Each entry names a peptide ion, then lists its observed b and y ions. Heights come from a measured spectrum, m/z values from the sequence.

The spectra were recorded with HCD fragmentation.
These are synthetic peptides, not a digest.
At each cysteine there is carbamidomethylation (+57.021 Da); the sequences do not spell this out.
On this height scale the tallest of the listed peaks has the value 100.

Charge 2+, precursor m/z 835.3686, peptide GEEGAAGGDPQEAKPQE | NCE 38
148.060;2 [y1]
187.071;83 [b2]
276.119;14 [y2]
316.114;19 [b3]
373.172;100 [y3]
444.173;11 [b5]
463.733;14 [y8²⁺]
501.267;41 [y4]
515.210;4 [b6]
572.304;15 [y5]
629.253;1 [b8]
701.346;8 [y6]
829.405;2 [y7]
926.458;31 [y8]
1041.485;2 [y9]
1098.506;2 [y10]
1155.528;8 [y11]
1226.565;5 [y12]
1354.623;1 [y14]

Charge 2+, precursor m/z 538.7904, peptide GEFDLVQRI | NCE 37
132.102;4 [y1]
187.071;45 [b2]
288.203;17 [y2]
334.140;7 [b3]
416.262;58 [y3]
449.167;5 [b4]
515.330;100 [y4]
628.414;93 [y5]
743.441;92 [y6]
890.509;50 [y7]

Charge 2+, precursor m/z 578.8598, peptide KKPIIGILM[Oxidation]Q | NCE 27
147.076;100 [y1]
257.197;29 [b2]
294.112;49 [y2]
354.250;2 [b3]
375.765;4 [b7²⁺]
407.196;27 [y3]
432.307;5 [b8²⁺]
467.334;15 [b4]
505.825;25 [b9²⁺]
577.301;20 [y5]
580.418;36 [b5]
637.440;4 [b6]
690.385;12 [y6]
750.524;28 [b7]
863.608;29 [b8]
900.522;29 [y8]
1010.643;27 [b9]
1028.617;5 [y9]

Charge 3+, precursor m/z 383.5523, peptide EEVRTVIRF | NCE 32
166.086;7 [y1]
322.187;18 [y2]
396.248;50 [y6²⁺]
435.271;100 [y3]
445.782;46 [y7²⁺]
492.285;2 [b8²⁺]
510.303;15 [y8²⁺]
514.262;1 [b4]
534.340;17 [y4]
635.388;21 [y5]

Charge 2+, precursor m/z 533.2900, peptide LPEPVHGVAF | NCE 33
166.086;55 [y1]
211.144;20 [b2]
237.123;42 [y2]
337.187;9 [b6²⁺]
340.187;12 [b3]
363.700;5 [y7²⁺]
365.698;42 [b7²⁺]
393.213;4 [y4]
415.232;18 [b8²⁺]
450.751;11 [b9²⁺]
476.748;100 [y9²⁺]
530.272;32 [y5]
536.308;3 [b5]
629.341;3 [y6]
673.367;10 [b6]
726.393;88 [y7]
730.388;15 [b7]
829.457;13 [b8]
855.436;22 [y8]
900.494;11 [b9]
952.489;28 [y9]

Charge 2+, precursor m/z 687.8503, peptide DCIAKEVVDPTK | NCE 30
147.113;13 [y1]
248.160;9 [y2]
276.065;43 [b2]
345.213;100 [y3]
389.149;19 [b3]
458.261;2 [y8²⁺]
460.186;9 [b4]
460.240;10 [y4]
493.779;3 [y9²⁺]
515.747;1 [b9²⁺]
550.322;6 [y10²⁺]
559.309;5 [y5]
588.281;2 [b5]
630.337;16 [y11²⁺]
658.377;7 [y6]
717.324;10 [b6]
787.420;14 [y7]
816.392;8 [b7]
915.515;16 [y8]
986.552;20 [y9]
1030.487;29 [b9]
1099.636;5 [y10]
1228.588;2 [b11]

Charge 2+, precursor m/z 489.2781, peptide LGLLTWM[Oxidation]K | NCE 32
147.113;15 [y1]
171.113;43 [b2]
284.197;57 [b3]
294.148;50 [y2]
347.683;2 [y5²⁺]
397.281;2 [b4]
404.225;2 [y6²⁺]
480.228;36 [y3]
581.275;100 [y4]
694.359;71 [y5]
807.443;23 [y6]
864.465;80 [y7]

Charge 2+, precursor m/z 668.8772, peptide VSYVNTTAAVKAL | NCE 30
132.102;7 [y1]
187.108;47 [b2]
203.139;14 [y2]
331.234;84 [y3]
350.171;91 [b3]
430.302;18 [y4]
449.239;25 [b4]
501.340;16 [y5]
563.282;7 [b5]
567.811;4 [b11²⁺]
572.377;19 [y6]
575.827;5 [y11²⁺]
664.330;5 [b6]
673.424;39 [y7]
774.472;35 [y8]
836.415;4 [b8]
888.515;100 [y9]
907.452;7 [b9]
987.583;42 [y10]
1006.520;5 [b10]
1150.647;19 [y11]
1237.679;18 [y12]